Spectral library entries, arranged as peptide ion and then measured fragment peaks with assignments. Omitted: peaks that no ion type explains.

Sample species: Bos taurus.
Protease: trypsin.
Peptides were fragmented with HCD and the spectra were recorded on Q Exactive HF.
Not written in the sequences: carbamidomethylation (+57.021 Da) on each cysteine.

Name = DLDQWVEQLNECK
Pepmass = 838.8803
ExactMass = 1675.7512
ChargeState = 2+
147.113(21%) <y1>
159.091(20%) <immonium W>
201.123(100%) <a2>
229.117(36%) <b2>
307.144(13%) <y2>
344.145(17%) <b3>
550.229(23%) <y4>
658.282(15%) <b5>
663.315(13%) <y5>
920.414(28%) <y7>
1019.484(25%) <y8>
1205.555(15%) <y9>
$$$$
P(correct): 99%

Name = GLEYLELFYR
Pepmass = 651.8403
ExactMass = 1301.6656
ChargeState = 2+
143.117(90%) <a2>
171.113(100%) <b2>
175.119(62%) <y1>
598.332(62%) <y4>
727.376(69%) <y5>
1003.529(82%) <y7>
$$$$
P(correct): 99%